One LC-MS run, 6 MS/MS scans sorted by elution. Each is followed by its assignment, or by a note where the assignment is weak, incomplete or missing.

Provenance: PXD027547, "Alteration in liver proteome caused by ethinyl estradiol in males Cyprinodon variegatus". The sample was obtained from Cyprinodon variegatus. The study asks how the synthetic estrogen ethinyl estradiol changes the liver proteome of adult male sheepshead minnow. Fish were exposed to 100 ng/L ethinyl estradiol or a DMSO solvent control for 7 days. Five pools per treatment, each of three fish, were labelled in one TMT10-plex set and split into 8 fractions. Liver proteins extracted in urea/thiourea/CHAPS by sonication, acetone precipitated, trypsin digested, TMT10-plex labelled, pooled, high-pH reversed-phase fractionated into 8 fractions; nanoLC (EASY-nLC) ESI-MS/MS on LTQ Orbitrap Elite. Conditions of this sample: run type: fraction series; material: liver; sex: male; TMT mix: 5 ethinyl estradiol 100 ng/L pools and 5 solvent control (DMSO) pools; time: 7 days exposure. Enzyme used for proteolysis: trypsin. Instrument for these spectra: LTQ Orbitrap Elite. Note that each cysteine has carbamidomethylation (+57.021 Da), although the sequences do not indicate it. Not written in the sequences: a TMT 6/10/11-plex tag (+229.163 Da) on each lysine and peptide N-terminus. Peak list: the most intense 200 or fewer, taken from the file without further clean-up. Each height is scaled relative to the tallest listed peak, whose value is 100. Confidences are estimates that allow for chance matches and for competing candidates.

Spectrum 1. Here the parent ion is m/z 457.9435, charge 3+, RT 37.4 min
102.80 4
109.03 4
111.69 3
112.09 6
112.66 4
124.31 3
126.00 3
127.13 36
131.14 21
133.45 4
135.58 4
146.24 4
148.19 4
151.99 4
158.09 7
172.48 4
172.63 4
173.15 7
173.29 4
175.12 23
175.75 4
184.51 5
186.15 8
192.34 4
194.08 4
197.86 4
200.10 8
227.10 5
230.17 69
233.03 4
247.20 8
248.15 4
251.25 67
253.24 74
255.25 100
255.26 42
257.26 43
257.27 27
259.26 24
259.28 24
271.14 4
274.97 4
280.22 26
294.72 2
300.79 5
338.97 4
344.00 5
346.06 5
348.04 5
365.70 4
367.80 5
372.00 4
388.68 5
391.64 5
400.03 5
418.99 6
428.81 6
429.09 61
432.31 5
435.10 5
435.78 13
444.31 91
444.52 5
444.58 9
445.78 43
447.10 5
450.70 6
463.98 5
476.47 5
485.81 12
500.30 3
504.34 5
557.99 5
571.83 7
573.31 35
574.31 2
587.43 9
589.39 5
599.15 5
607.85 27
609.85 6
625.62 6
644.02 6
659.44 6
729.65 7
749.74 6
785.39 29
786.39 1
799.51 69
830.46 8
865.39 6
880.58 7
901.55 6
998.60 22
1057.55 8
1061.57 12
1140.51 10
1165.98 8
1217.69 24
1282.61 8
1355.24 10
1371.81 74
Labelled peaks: 112.09 Imm-R-NH3, 127.13 reporter ion, 131.14 reporter ion, 158.09 y1-NH3, 175.12 y1, 230.17 cleaved tag, 435.78 b4++, 573.31 y5, 574.31 y5 iso1, 587.43 b1, 785.39 y7, 786.39 y7 iso1, 799.51 b3, 998.60 b5, 1371.81 p
Match: KPDAQAQR, probability 50%; another sequence or form, probability 50%

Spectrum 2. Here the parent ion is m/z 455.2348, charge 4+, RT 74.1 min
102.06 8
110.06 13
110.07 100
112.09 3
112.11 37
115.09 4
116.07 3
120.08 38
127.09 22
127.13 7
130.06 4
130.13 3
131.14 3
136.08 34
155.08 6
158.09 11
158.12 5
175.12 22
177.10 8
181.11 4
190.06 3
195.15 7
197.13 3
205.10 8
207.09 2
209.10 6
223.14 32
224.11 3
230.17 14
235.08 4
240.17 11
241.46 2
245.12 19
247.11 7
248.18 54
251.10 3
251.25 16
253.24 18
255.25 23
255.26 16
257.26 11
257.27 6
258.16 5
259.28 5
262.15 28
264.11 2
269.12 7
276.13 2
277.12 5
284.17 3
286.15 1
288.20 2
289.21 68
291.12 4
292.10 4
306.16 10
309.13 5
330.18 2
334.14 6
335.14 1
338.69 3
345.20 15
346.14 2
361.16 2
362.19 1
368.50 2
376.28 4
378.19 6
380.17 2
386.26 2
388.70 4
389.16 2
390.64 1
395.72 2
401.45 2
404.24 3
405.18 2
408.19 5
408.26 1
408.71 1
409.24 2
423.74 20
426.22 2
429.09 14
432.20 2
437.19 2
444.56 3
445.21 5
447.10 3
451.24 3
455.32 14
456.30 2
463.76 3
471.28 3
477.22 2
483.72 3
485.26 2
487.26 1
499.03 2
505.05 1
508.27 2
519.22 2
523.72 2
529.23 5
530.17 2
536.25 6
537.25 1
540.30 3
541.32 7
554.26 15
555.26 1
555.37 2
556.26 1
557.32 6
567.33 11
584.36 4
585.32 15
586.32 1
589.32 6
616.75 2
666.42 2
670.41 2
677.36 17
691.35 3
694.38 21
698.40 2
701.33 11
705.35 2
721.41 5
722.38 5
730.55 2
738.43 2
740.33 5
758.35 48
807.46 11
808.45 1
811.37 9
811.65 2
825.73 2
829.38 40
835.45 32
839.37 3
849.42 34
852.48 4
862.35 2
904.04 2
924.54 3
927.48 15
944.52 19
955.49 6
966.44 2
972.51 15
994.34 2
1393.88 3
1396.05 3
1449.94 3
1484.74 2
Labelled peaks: none made
Match: no peptide assigned

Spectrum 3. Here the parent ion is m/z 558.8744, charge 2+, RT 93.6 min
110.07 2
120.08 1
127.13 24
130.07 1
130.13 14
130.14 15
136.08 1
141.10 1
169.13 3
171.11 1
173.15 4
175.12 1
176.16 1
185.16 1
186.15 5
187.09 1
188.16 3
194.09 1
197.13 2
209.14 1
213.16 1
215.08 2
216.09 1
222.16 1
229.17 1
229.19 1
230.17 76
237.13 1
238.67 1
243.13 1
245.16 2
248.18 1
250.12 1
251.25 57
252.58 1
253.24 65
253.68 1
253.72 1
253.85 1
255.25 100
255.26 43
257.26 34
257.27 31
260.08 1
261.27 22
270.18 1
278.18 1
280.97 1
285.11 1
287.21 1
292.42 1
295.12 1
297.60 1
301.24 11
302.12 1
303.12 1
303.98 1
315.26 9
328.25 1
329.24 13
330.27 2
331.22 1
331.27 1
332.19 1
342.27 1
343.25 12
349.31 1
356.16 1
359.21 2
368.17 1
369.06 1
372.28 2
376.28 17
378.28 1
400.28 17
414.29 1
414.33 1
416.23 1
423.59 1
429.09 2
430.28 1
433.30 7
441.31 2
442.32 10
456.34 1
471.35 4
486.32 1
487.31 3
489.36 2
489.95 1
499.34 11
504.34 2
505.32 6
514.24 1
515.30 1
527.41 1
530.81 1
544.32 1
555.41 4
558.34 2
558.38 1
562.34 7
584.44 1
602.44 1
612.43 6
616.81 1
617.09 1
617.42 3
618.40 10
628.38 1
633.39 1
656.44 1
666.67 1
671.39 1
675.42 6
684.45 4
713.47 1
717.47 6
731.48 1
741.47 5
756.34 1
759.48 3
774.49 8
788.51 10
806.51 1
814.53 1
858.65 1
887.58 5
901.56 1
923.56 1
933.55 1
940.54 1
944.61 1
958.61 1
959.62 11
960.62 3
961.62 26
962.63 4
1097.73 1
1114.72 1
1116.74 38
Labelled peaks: none made
Match: no reliable match

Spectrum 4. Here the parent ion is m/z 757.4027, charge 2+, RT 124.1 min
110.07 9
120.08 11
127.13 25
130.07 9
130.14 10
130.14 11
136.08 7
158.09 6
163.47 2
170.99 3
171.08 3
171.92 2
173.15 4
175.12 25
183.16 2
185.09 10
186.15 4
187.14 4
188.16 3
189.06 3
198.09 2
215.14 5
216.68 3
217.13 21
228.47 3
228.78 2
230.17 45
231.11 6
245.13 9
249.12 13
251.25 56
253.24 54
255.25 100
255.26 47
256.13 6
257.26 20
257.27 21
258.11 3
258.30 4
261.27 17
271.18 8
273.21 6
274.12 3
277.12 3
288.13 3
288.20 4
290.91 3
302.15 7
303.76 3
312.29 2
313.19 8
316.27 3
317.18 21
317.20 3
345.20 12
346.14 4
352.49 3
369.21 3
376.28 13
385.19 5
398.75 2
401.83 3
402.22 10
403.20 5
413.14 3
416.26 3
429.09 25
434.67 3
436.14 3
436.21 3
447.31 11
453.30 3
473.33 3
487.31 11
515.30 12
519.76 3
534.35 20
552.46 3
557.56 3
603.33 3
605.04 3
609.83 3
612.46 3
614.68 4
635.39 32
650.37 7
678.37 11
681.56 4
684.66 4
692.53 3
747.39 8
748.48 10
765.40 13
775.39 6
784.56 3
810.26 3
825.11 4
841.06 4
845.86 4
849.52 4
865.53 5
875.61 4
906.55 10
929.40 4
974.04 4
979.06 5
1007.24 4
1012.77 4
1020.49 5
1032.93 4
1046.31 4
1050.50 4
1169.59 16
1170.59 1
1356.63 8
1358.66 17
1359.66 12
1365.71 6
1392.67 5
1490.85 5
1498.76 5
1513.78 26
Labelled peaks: 127.13 reporter ion, 130.14 reporter ion, 130.14 reporter ion, 136.08 Imm-Y, 158.09 y1-NH3, 175.12 y1, 230.17 cleaved tag, 271.18 y2-NH3, 288.20 y2, 317.20 a1, 345.20 b1, 402.22 b2, 487.31 a3, 515.30 b3, 650.37 a4, 678.37 b4, 747.39 b5-H2O, 765.40 b5, 1020.49 b7-H2O, 1169.59 y10, 1170.59 y10 iso1, 1513.78 p
Match: DGLYSWSSTLR, probability 75%; another sequence or form, probability 25%

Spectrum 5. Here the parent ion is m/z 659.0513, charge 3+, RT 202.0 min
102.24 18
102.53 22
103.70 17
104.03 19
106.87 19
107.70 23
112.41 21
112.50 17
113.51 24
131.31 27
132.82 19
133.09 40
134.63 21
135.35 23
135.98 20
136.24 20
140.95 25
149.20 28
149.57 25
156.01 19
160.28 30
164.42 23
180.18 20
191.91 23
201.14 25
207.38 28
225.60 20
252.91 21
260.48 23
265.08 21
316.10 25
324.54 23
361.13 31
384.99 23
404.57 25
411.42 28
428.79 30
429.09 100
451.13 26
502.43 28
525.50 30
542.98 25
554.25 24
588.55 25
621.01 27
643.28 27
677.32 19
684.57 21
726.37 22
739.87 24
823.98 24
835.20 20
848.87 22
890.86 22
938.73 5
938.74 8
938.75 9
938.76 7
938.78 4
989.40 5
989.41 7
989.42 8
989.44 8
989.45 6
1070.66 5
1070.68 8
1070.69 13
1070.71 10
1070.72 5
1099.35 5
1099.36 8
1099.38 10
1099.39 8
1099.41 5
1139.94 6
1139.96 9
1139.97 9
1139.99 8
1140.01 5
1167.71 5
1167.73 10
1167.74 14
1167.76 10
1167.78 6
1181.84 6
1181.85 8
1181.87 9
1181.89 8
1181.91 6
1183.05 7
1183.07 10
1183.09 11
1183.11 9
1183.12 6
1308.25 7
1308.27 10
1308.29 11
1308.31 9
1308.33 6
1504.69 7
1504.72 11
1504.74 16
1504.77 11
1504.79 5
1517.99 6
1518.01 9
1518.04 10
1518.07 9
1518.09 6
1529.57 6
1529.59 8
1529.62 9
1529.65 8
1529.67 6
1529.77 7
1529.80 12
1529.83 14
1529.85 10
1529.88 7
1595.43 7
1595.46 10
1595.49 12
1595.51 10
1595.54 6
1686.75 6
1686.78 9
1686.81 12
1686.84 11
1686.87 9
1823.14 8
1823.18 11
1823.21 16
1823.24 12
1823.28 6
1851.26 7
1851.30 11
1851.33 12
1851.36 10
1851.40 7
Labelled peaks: none made
Match: not identified

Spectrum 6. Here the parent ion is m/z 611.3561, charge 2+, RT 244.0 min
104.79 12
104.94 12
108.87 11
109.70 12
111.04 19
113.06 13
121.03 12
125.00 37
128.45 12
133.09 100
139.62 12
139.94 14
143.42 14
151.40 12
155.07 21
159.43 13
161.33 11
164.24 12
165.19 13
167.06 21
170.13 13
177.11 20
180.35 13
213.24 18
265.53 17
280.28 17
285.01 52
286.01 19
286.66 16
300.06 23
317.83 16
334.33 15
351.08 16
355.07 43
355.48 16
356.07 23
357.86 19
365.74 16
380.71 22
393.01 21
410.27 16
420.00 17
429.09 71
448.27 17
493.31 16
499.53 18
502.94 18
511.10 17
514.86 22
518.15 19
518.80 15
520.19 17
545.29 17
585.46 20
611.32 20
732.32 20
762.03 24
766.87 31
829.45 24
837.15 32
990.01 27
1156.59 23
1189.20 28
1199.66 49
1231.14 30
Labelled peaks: none made
Match: no reliable match